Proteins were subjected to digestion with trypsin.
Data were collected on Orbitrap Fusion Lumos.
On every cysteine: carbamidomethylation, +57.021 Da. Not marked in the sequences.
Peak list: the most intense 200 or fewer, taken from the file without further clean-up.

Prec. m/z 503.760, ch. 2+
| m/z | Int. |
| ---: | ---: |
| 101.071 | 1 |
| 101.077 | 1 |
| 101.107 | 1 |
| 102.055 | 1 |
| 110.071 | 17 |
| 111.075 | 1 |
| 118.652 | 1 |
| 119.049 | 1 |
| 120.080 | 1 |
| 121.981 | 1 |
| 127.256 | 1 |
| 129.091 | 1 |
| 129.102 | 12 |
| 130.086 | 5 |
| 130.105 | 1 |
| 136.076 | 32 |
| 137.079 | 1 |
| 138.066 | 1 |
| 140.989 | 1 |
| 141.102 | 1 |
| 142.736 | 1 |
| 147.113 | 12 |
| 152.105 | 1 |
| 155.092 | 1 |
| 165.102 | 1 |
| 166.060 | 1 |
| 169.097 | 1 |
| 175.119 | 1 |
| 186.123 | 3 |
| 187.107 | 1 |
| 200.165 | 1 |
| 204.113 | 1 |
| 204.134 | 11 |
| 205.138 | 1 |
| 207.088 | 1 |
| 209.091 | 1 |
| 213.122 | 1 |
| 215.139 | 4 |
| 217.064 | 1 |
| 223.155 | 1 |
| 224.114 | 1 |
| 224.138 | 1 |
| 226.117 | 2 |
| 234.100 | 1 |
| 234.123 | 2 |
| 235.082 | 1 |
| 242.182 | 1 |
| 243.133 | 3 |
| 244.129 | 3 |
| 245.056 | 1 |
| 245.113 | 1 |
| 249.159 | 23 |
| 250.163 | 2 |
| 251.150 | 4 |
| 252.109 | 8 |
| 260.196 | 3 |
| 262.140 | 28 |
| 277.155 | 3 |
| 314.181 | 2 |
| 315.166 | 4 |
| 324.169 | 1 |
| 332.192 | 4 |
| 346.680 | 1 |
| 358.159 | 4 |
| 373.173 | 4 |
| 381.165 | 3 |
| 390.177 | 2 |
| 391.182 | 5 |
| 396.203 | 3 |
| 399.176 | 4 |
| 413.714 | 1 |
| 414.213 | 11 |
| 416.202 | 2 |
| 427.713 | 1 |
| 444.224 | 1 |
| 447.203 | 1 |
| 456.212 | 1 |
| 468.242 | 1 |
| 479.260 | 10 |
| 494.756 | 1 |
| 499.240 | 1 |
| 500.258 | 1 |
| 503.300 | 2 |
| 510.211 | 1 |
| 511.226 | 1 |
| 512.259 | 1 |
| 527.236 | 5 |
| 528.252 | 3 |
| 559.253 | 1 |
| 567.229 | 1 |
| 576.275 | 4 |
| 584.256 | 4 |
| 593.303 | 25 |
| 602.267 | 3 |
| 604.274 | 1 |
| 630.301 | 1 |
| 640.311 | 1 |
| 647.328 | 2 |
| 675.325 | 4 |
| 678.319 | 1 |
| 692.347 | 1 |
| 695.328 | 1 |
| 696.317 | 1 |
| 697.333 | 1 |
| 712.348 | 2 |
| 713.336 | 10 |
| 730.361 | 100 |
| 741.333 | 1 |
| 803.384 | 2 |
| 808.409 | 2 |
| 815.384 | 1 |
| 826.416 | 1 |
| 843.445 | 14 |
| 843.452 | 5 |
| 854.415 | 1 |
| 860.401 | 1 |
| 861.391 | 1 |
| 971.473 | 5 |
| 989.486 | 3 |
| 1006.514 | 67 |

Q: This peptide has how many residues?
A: It has 8 residues.

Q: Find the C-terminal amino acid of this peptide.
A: K, that is, lysine.

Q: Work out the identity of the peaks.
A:
y(1) +K	147.113
y(2) +G	204.134
y(3) +Q	332.192
y(4) +F	479.260
y(5) +N	593.303
y(6) +H	730.361
y(7) +L	843.445
b(2) +YL	277.155
b(3) +H	414.213
b(4) +N	528.252
b(5) +F	675.325
b(6) +Q	803.384
b(7) +G	860.401
y(1)-H2O	129.102
y(1)-NH3	130.086
y(2)-H2O	186.123
y(2)-NH3	187.107
y(3)-H2O	314.181
y(3)-NH3	315.166
y(5)-NH3	576.275
y(6)-NH3	713.336
y(7)-NH3	826.416
y(7)-NH3(2+)	413.714
b(3)-H2O	396.203
b(4)-NH3	511.226
a(2)	249.159
a(4)	500.258
a(5)	647.328
precursor-H2O(2+)	494.756
precursor	1006.514
int LH-CO	223.155
int HN-CO	224.114
int LH	251.150
int HN	252.109
int NFQ	390.177
int HNF	399.176
int LHNF	512.259
int HNFQ	527.236
Imm-Q	101.071
Imm-K	101.107
Imm-H	110.071
Imm-F	120.080
Imm-Y	136.076
Imm-H iso1	111.075
y(1)-H2O iso1	130.105
Imm-Y iso1	137.079
y(2) iso1	205.138
a(2) iso1	250.163

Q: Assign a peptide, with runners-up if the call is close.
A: YLHNFQGK
Assignment confidence: very strong
Other candidates: none

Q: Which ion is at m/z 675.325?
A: Assignment for m/z 675.325: b(5), i.e. the first 5 residues (YLHNF), charge 1+.

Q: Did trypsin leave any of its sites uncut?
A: The peptide contains none.

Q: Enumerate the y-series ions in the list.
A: y1, y2, y3, y4, y5, y6 and y7.